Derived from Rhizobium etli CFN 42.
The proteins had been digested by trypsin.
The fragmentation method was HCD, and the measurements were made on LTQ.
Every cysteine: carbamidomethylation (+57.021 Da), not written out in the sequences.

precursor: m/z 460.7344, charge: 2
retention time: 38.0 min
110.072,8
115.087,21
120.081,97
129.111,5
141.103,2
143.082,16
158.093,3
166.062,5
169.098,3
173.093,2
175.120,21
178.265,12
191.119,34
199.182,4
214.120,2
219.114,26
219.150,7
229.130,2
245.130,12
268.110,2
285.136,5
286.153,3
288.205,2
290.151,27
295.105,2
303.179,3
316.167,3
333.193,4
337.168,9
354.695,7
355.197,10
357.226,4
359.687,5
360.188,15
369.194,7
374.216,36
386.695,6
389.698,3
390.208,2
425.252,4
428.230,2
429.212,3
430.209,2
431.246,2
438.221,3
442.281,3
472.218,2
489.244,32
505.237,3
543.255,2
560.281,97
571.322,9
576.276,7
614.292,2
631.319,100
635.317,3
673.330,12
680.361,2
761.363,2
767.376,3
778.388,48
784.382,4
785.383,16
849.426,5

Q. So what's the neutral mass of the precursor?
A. 919.454 Da, the result of (m/z minus 1.00728) times 2.

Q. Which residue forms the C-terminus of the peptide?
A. Arginine, i.e. R.

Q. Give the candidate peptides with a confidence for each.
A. AAFAADAQR (high)

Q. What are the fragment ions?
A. 175.120 -> y1; 303.179 -> y2; 374.216 -> y3; 489.244 -> y4; 560.281 -> y5; 631.319 -> y6; 316.167 -> y6^2; 778.388 -> y7; 389.698 -> y7^2; 849.426 -> y8; 143.082 -> b2; 290.151 -> b3; 158.093 -> y1-NH3; 286.153 -> y2-NH3; 472.218 -> y4-NH3; 543.255 -> y5-NH3; 614.292 -> y6-NH3; 761.363 -> y7-NH3; 115.087 -> a2; 191.119 -> internal AF-CO; 219.114 -> internal AF; 120.081 -> imm. F

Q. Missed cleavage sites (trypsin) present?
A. No, none.

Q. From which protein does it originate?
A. Glucose-6-phosphate isomerase (pgi, Q2KCY8), residues 22 to 30.

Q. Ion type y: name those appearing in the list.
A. y1, y2, y3, y4, y5, y6, y7 and y8.